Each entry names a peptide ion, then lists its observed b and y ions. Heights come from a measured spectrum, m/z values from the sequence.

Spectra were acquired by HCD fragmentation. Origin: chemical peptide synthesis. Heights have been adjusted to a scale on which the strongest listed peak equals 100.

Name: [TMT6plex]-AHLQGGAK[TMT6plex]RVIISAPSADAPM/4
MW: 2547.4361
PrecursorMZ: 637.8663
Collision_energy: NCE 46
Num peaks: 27
150.058 4 y1+
219.637 1 b2++
247.111 100 y2+
301.207 15 b1+
318.148 2 y3+
340.208 2 b4++
397.230 2 b6++
438.266 17 b2+
459.954 3 b9+++
492.977 2 b10+++
530.672 4 b11+++
551.350 7 b3+
568.366 4 b12+++
597.377 12 b13+++
611.377 3 b8++
621.056 6 b14+++
653.407 3 b15+++
679.409 3 b4+
682.418 4 b16+++
689.428 2 b9++
736.430 1 b5+
738.962 3 b10++
744.439 4 b18+++
795.504 4 b11++
852.046 2 b12++
895.562 3 b13++
931.080 2 b14++

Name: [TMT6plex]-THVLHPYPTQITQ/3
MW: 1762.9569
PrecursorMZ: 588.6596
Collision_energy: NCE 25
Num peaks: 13
147.076 9 y1+
248.124 13 y2+
361.208 1 y3+
409.248 3 b5++
539.306 13 b7++
567.345 2 b3+
587.832 1 b8++
638.356 13 b9++
702.385 100 b10++
758.927 59 b11++
809.451 19 b12++
817.488 6 b5+
1077.604 4 b7+

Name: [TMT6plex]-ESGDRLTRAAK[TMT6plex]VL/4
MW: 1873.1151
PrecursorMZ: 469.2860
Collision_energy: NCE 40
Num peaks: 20
132.102 24 y1+
231.170 29 y2+
359.213 44 b1+
382.214 23 b8+++
387.701 38 b5++
405.893 5 b9+++
419.617 82 y9+++
444.243 18 b6++
446.245 24 b2+
457.959 6 y10+++
494.329 70 y7++
494.767 11 b7++
503.266 58 b3+
505.977 54 y12+++
550.871 80 y8++
588.428 24 y3+
618.293 100 b4+
643.854 47 b10++
659.465 16 y4+
730.502 16 y5+

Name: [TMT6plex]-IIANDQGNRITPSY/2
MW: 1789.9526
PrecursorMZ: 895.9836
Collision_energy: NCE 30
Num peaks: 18
269.113 8 y2+
343.254 100 b1+
366.166 40 y3+
456.338 48 b2+
467.214 12 y4+
527.375 24 b3+
606.338 24 b9++
641.418 12 b4+
662.880 8 b10++
713.404 28 b11++
756.445 60 b5+
805.447 8 b13++
884.504 8 b6+
907.463 8 y8+
1035.522 36 y9+
1264.592 4 y11+
1335.629 8 y12+
1448.713 4 y13+

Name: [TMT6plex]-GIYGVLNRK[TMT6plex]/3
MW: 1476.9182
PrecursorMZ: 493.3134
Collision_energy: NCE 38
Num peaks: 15
266.692 4 y2++
287.192 15 b1+
376.276 66 y1+
400.276 36 b2+
458.301 4 y6++
539.832 21 y7++
551.832 10 b8++
563.339 18 b3+
596.374 5 y8++
620.361 100 b4+
719.429 53 b5+
832.513 14 b6+
915.594 7 y6+
946.556 5 b7+
1078.657 8 y7+